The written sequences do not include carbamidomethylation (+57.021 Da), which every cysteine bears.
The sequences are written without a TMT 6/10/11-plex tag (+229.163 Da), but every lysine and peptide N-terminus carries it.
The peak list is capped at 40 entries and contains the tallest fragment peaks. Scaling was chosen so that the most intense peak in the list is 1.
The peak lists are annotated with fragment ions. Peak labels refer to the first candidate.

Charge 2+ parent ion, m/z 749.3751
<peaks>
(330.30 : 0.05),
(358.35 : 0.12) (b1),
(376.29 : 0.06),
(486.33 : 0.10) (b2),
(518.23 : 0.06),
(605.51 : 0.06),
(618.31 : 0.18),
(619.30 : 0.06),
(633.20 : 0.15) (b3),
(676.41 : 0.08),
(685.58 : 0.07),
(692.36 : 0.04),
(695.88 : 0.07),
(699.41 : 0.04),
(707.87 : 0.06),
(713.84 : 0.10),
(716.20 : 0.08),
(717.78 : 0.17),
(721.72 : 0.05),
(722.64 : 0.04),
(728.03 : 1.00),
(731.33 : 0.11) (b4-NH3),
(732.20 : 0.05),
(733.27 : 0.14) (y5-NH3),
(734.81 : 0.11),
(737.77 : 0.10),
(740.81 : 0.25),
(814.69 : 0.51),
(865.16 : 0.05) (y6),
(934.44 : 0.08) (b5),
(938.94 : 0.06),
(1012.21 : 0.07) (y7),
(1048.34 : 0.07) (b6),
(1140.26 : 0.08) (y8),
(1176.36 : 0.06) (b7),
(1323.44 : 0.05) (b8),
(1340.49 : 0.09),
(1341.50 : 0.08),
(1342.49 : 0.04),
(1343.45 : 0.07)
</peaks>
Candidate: QQFDWNQFR
Confidence: 99%
PTMs: only the fixed ones
Mass error: -0.5 ppm
Explained intensity: 23%
Bonds covered: 7 of 8
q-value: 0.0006
Source protein: Chromodomain-helicase-DNA-binding protein 7 (CHD7, Q9P2D1)
Species: Homo sapiens
Order not shown by the fragments: D4-W5

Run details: The sample derives from Homo sapiens. Conditions of this sample: run type: fraction series; material: hiPSC-derived pancreatic endocrine cells and adult pancreatic islets (mixed in TMT pool); extract: basic pH reversed-phase peptide fraction. Digestion of the proteins employed trypsin. Which instrument and fragmentation? Orbitrap Fusion and CID. MS2 resolution: low (0.5 m/z tolerance).